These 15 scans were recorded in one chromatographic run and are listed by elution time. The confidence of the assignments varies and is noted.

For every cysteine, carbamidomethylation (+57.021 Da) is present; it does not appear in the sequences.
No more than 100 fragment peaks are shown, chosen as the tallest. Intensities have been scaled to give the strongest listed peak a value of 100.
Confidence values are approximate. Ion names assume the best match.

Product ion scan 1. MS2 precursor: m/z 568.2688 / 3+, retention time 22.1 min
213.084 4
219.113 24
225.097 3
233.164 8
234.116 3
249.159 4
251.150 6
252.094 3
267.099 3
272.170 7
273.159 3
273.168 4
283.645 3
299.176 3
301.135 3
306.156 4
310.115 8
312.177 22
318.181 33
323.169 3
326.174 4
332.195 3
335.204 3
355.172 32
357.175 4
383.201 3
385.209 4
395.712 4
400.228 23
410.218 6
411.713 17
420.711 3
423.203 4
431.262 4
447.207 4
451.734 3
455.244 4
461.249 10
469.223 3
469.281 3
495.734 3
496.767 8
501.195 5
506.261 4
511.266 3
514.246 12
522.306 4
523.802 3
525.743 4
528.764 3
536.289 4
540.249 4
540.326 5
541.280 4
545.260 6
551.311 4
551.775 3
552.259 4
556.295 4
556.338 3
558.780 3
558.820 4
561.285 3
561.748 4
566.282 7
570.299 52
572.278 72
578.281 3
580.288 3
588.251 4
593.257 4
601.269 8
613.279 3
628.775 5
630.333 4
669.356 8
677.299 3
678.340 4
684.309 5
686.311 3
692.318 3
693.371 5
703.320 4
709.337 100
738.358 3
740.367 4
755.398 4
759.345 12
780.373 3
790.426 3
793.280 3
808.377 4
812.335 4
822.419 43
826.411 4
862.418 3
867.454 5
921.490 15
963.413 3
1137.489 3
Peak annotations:
mz,ion
312.177,y2
514.246,y4
601.269,y5
301.135,y5++
759.345,y7
963.413,y9
525.743,y10++
1137.489,y11
686.311,y13++
332.195,b3
740.367,b7
551.775,b11++
684.309,y6-H2O
628.775,y12-H2O++
677.299,y13-H2O++
233.164,a2
Best candidate: FIAPHSSGFGTSSDHR [highly likely]
Bonds covered: 8 of 15
Measured neutral mass: 1701.785 Da

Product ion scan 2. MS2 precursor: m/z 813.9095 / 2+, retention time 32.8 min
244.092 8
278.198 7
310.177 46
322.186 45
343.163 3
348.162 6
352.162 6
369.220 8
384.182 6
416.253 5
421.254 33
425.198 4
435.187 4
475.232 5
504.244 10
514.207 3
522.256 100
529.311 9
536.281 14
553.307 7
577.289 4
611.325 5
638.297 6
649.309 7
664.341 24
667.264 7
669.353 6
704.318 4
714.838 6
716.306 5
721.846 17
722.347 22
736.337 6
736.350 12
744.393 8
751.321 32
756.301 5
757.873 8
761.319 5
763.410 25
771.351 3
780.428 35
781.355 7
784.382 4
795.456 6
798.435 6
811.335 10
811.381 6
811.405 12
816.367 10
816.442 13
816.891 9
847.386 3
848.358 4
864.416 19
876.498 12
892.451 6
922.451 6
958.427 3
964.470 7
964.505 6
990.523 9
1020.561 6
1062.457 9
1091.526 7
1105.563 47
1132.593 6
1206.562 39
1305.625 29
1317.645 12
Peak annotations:
mz,ion
310.177,y2
425.198,y3
522.256,y4
751.321,y6
864.416,y7
1091.526,y9
1206.562,y10
1305.625,y11
721.846,y12++
322.186,b3
421.254,b4
536.281,b5
664.341,b6
763.410,b7
876.498,b8
990.523,b9
1105.563,b10
1317.645,b12
504.244,y4-H2O
847.386,y7-NH3
244.092,internal DQ
343.163,internal VDQ
352.162,internal HVD
722.347,y12++ 13C
Best candidate: LAHVDQVINDPDYK [almost certain]
Bonds covered: 11 of 13
Measured neutral mass: 1625.804 Da

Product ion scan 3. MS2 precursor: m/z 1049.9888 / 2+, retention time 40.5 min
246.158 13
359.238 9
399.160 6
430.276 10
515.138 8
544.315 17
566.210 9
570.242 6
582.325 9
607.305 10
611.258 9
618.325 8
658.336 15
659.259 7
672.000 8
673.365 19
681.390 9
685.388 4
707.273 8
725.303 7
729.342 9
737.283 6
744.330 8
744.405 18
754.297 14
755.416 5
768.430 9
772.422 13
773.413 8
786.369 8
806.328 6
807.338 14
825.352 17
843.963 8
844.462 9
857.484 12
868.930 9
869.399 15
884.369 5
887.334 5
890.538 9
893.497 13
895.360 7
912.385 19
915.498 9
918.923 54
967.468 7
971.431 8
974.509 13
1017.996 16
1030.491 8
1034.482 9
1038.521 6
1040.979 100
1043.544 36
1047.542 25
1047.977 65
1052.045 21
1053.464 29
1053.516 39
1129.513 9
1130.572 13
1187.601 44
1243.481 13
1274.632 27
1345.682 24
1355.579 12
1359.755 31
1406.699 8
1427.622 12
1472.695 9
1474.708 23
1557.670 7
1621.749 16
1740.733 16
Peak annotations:
mz,ion
246.158,y2
359.238,y3
430.276,y4
544.315,y5
673.365,y6
744.405,y7
857.484,y8
1043.544,y10
1130.572,y11
1187.601,y12
1274.632,y13
1345.682,y14
1474.708,y15
1621.749,y16
918.923,y18++
754.297,b6
825.352,b7
912.385,b8
1355.579,b13
1740.733,b17
729.342,y15-NH3++
737.283,b6-NH3
807.338,b7-H2O
895.360,b8-NH3
1017.996,precursor-CH4SO++
1040.979,precursor-H2O++
Best candidate: YVTNM(ox)EASGSADLAENALAR [almost certain]
Bonds covered: 15 of 19
Measured neutral mass: 2097.963 Da

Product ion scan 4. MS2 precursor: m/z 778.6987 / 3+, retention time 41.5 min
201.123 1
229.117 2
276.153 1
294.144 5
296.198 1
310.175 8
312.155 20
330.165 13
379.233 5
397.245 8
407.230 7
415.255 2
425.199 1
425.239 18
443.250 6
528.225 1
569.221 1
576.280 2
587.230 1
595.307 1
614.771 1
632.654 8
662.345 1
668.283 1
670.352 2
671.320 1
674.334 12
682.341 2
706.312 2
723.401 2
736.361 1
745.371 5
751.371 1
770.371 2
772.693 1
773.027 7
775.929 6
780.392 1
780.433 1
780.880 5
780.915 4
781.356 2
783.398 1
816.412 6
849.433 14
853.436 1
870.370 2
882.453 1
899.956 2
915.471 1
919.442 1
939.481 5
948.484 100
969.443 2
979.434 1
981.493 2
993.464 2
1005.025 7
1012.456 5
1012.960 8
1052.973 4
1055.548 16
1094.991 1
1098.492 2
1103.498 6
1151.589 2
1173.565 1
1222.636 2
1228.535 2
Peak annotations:
mz,ion
310.175,y2
425.199,y3
682.341,y5
1012.456,y8
1228.535,y10
614.771,y10++
671.320,y11++
979.434,y16++
1052.973,y17++
1103.498,y18++
736.361,b6
993.464,b8
1012.960,b17++
1094.991,y18-NH3++
772.693,precursor-H2O+++
773.027,precursor-NH3+++
Best candidate: KTFDMIQEISESENKEDYK [highly likely]
Bonds covered: 10 of 18
Measured neutral mass: 2333.074 Da

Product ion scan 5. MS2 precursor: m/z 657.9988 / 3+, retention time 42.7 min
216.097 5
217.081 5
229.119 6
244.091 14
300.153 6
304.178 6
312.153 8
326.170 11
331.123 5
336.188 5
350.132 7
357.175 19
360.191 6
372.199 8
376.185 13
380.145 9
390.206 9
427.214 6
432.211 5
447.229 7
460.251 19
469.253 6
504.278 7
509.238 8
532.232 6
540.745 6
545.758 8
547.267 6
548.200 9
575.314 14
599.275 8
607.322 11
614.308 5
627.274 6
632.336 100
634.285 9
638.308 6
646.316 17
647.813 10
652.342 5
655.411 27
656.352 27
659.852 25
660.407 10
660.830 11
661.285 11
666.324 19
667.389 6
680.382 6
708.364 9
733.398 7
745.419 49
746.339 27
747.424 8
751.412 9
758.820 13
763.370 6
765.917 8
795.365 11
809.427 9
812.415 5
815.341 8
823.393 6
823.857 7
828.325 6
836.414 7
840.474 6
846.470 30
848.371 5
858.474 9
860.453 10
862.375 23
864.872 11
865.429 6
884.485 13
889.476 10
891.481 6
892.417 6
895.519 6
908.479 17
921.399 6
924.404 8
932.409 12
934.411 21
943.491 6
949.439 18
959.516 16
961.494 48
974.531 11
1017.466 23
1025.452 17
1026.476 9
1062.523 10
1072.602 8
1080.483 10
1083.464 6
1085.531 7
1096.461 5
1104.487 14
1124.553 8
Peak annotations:
mz,ion
599.275,y5
746.339,y6
1017.466,y9
509.238,y9++
1104.487,y10
892.417,y19-H2O++
680.382,b9-H2O
751.412,b10-H2O
Best candidate: VAVAGAAASAVSPSSFSYSSR [about even]
Measured neutral mass: 1970.975 Da

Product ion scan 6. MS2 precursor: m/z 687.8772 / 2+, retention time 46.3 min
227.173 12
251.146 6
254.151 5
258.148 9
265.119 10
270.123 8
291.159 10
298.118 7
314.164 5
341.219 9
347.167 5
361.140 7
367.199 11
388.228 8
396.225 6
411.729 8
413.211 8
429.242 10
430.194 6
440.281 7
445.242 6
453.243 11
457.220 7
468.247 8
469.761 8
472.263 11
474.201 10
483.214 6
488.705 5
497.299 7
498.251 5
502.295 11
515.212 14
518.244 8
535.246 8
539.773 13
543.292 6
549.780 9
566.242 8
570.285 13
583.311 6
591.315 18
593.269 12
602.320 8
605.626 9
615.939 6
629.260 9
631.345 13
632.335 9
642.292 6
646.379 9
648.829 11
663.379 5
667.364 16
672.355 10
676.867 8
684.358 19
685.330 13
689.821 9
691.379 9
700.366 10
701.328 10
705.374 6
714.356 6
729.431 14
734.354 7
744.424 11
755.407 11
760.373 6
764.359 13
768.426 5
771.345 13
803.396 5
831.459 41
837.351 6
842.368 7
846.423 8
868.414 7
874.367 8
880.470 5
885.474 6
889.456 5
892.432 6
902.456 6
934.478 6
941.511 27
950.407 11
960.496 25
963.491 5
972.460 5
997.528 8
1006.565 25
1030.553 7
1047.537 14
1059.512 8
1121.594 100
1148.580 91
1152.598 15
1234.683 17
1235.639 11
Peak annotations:
mz,ion
502.295,y4
631.345,y5
831.459,y7
960.496,y8
1047.537,y9
1148.580,y10
227.173,b2
744.424,b7
Best candidate: LITSESIEVLDR [almost certain]
Bonds covered: 6 of 11
Measured neutral mass: 1373.740 Da

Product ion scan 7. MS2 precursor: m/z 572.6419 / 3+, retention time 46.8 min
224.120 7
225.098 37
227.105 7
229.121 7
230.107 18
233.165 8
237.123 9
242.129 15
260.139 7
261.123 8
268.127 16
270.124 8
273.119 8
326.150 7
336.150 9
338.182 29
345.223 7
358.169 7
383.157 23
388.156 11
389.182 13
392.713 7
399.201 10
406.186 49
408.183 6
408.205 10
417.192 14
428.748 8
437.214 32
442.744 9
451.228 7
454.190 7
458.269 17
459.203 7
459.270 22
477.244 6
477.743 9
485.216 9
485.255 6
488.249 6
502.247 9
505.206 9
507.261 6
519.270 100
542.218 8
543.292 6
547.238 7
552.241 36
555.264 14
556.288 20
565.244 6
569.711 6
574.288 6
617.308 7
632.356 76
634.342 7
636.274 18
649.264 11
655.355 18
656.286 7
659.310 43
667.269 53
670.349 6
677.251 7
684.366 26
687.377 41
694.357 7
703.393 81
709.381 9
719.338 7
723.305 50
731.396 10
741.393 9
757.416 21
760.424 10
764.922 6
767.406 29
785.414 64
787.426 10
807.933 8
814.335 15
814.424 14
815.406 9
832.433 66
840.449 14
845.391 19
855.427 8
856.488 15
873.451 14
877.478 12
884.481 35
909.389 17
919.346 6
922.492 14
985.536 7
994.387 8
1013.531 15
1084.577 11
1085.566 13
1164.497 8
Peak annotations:
mz,ion
406.186,y3
519.270,y4
260.139,y4++
632.356,y5
703.393,y6
832.433,y7
807.933,y14++
458.269,b4
684.366,b6
785.414,b7
884.481,b8
442.744,b8++
1013.531,b9
507.261,b9++
502.247,y4-NH3
814.424,y7-H2O
815.406,y7-NH3
408.205,y7-NH3++
767.406,b7-H2O
757.416,a7
856.488,a8
985.536,a9
Best candidate: TSLRPETVEALICAR [almost certain]
Bonds covered: 9 of 14
Measured neutral mass: 1714.904 Da

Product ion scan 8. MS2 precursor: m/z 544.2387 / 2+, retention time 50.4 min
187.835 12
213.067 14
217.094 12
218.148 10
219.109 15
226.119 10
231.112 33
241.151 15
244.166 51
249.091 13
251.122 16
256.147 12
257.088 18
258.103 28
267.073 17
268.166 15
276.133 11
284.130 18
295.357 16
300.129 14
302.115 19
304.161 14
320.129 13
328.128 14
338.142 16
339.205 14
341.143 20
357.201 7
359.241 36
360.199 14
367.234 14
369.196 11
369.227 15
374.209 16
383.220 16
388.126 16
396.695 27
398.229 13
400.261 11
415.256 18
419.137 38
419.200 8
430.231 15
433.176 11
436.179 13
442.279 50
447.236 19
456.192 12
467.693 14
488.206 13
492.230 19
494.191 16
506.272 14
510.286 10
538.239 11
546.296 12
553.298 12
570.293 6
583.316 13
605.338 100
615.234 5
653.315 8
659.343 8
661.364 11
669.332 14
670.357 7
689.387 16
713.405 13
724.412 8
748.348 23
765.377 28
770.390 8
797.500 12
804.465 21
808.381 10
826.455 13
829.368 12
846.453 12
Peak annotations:
mz,ion
359.241,y3
506.272,y4
669.332,y5
829.368,y6
419.137,b3
442.279,y4-CH4SO
605.338,y5-CH4SO
231.112,a2
Best candidate: (pyro)-QFCYM(ox)IAR [highly likely]
Bonds covered: 4 of 7
Measured neutral mass: 1086.463 Da

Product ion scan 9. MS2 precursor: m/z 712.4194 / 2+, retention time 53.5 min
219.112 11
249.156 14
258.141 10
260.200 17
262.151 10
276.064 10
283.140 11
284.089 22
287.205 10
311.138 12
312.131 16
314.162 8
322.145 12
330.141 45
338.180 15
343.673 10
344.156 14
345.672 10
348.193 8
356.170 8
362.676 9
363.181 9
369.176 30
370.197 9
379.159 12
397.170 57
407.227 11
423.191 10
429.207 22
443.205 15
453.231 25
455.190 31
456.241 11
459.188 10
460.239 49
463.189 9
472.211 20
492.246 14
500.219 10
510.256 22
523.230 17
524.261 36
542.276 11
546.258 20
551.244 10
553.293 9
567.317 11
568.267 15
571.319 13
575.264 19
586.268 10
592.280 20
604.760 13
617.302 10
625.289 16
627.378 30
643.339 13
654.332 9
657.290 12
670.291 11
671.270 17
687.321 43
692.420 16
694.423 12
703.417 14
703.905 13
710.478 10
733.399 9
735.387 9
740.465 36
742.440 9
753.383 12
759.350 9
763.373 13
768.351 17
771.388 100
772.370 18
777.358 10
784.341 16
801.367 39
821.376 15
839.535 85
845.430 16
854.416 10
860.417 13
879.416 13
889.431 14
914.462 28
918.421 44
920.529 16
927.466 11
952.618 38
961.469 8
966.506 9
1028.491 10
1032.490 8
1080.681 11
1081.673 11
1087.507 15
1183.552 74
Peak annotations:
mz,ion
627.378,y5
740.465,y6
839.535,y7
952.618,y8
1080.681,y9
344.156,b4
472.211,b5
455.190,b5-NH3
568.267,b6-NH3
703.417,precursor-H2O++
703.905,precursor-NH3++
Best candidate: QGSAQIVLPLELR [highly likely]
Bonds covered: 5 of 12
Measured neutral mass: 1422.824 Da

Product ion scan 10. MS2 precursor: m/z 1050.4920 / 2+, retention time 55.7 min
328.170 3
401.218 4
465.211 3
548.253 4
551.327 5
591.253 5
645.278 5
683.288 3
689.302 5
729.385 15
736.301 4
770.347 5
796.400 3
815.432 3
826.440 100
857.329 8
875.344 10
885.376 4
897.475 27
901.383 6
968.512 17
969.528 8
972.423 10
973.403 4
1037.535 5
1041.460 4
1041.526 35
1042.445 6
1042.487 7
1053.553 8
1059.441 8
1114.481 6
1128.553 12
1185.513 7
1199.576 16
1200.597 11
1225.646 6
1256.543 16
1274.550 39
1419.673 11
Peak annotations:
mz,ion
551.327,y5
815.432,y7
1041.526,y9
1128.553,y10
1199.576,y11
1419.673,y13
465.211,b4
901.383,b8
972.423,b9
1059.441,b10
548.253,b5-H2O
1041.460,precursor-H2O++
Best candidate: VMFSTDGYASPETYYLGAK [highly likely]
Bonds covered: 7 of 18
Measured neutral mass: 2098.969 Da
Likely co-fragmented peptide: TEDDDLWGSIAAPPPATTSR [z=2] - y7 729.385, y8 826.440, b7 875.344, y9 897.475, y10 968.512, y13 1225.646, b12 1274.550

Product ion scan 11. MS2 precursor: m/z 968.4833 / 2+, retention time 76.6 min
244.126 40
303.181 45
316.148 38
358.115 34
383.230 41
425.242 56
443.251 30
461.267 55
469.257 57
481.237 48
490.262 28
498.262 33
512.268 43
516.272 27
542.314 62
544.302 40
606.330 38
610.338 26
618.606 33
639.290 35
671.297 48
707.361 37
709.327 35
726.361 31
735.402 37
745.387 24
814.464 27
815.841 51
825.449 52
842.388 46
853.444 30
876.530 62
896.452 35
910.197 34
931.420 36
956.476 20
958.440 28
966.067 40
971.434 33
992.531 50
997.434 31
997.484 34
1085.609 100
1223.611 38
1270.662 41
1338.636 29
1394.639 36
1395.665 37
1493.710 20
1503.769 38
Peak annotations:
mz,ion
461.267,y4
1394.639,y13
1493.710,y14
443.251,b4
542.314,b5
956.476,b9
244.126,y2-NH3
425.242,b4-H2O
1223.611,b12-H2O
Best candidate: LDTLVGDIEDAVM(ox)SSLNK [about even]
Measured neutral mass: 1934.952 Da

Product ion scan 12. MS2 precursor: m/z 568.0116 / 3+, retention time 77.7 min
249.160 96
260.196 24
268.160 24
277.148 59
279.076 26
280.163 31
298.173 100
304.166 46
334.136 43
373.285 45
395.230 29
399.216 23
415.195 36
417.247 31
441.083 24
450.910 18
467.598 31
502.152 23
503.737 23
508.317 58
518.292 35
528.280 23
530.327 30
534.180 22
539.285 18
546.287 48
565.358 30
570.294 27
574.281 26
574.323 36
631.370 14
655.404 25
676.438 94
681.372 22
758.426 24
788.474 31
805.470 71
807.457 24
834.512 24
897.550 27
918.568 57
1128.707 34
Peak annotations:
mz,ion
260.196,y2
373.285,y3
676.438,y6
805.470,y7
918.568,y8
1128.707,y10
574.323,b5
897.550,b8
249.160,a2
304.166,internal GFV
395.230,internal PLSP
417.247,internal GFVI
508.317,internal PLSPI
Best candidate: YIPLSPILEGFVILK [highly likely]
Bonds covered: 6 of 14
Measured neutral mass: 1701.013 Da

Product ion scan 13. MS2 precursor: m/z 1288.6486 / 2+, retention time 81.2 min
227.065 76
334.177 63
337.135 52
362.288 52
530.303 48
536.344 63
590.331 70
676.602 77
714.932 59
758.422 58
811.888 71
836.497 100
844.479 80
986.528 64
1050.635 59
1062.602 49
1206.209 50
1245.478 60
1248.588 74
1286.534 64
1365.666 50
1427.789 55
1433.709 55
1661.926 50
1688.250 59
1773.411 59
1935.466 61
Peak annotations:
mz,ion
536.344,y4
986.528,y8
1427.789,y13
1248.588,b11
Best candidate: NLYWAESGDLVAIASDTSFYILK [about even]
Measured neutral mass: 2575.283 Da

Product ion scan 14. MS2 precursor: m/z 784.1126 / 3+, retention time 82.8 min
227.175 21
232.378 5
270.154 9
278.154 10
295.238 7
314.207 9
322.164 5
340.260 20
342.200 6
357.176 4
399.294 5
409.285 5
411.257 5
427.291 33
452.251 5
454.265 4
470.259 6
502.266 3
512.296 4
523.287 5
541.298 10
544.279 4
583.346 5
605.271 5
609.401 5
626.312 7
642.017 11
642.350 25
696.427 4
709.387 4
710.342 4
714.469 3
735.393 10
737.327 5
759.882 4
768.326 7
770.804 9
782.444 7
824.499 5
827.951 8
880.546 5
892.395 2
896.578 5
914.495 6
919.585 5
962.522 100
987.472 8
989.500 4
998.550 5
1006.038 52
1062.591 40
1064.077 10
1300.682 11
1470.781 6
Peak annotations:
mz,ion
278.154,y2
737.327,y6
987.472,y8
1300.682,y11
1470.781,y13
827.951,y15++
962.522,y18++
1006.038,y19++
1062.591,y20++
227.175,b2
340.260,b3
427.291,b4
696.427,b7
880.546,b9
409.285,b4-H2O
399.294,a4
314.207,internal LLS
357.176,internal SPTA
411.257,internal LLSP
454.265,internal PTALA
Best candidate: LLLSPTALAGIVTLLHACLDMK [highly likely]
Bonds covered: 9 of 21
Measured neutral mass: 2349.316 Da

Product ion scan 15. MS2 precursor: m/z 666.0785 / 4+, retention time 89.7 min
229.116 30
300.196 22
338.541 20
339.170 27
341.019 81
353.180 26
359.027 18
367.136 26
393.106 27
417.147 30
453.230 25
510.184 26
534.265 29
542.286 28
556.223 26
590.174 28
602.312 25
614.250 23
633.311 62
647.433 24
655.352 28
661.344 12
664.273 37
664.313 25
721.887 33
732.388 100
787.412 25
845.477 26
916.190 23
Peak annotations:
mz,ion
633.311,y5
732.388,y6
845.477,y7
721.887,y12++
787.412,y13++
614.250,b6-H2O
Best candidate: QSEEASIDDLMELVQQIVAFHMK [about even]
Measured neutral mass: 2660.285 Da

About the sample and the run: This sample is of Arabidopsis thaliana origin. GS-tagged KNL2 was affinity-purified on IgG magnetic beads from PSB-D cell extracts, separated by SDS-PAGE, and the gel lanes were sliced and digested in-gel with trypsin. Peptides were run on a C18 nanoLC coupled to a maXis plus UHR-QTOF with DDA and CID. Experimental condition: extract: IgG bead affinity purification, in-gel tryptic digest. The protease used was trypsin. Acquisition instrument: maXis.